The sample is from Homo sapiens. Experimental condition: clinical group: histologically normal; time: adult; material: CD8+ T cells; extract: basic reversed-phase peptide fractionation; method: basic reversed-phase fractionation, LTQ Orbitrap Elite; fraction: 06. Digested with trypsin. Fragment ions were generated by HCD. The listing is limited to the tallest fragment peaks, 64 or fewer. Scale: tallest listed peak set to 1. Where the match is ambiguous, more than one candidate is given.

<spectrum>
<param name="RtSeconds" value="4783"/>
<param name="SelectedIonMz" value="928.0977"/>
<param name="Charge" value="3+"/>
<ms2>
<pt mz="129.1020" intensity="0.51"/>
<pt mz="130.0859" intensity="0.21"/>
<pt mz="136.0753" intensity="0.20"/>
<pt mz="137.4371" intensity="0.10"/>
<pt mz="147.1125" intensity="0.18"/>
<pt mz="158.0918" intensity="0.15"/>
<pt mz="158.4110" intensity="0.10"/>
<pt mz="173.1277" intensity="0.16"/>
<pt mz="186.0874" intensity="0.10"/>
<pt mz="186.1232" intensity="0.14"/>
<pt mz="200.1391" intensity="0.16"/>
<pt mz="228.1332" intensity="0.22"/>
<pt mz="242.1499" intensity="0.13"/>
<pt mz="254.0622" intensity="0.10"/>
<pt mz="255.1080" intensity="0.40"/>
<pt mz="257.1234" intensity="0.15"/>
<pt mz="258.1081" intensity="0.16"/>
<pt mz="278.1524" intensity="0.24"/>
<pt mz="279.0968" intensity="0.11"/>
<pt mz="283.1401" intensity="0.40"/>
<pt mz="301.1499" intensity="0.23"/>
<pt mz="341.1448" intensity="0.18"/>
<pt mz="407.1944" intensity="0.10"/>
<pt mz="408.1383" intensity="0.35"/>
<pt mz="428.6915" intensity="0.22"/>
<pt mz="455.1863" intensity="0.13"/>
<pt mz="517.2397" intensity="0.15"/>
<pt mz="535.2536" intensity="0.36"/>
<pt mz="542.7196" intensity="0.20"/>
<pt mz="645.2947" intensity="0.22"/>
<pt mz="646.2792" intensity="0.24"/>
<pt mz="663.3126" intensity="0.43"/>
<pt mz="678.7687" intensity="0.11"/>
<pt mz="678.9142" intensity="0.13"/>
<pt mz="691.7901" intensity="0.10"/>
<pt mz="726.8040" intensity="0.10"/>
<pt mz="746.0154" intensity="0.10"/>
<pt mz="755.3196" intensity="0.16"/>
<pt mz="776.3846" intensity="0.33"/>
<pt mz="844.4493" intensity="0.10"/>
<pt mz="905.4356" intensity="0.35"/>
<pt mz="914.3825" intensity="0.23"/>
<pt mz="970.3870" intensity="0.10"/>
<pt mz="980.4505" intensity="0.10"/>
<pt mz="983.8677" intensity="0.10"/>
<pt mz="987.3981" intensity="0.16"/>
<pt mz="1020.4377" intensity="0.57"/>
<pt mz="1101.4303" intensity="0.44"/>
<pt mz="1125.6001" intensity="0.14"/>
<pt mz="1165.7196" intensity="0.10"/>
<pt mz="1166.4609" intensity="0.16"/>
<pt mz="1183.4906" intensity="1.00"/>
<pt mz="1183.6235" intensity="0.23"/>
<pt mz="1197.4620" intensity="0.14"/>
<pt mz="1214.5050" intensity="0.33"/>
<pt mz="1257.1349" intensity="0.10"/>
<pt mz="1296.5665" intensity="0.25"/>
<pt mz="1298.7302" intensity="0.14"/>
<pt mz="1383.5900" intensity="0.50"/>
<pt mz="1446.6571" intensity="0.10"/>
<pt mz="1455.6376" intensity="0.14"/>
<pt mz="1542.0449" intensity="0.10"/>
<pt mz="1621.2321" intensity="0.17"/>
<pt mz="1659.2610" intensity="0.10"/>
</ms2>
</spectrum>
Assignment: N(+0.98)GKPENNTMNINASIYDEIQQEMK (strong)
Elemental formula: C115H184N32O44S2 | Error: +4.6 ppm | Explained intensity: 37% | Bonds covered: 8 of 23 | Source protein: DNA-binding protein SATB1 (SATB1, Q01826) | Protein positions: 484-507 | Organism: Homo sapiens | Order not fixed by the main ion series: N1-K3, P4-T8, M9-D17, E18-I19
Annotated peaks: y1 147.11, y2 278.15, y3 407.19, y4 535.25, y5 663.31, y7 905.44, b3 301.15, b8^2 428.69, y1-H2O 129.10, y1-NH3 130.09, y4-H2O 517.24, y5-H2O 645.29, y5-NH3 646.28, b3-H2O 283.14, b9-NH3 970.39, b10-NH3^2 542.72, int PEN 341.14, int YDE 408.14, int PENN 455.19, Y immonium 136.08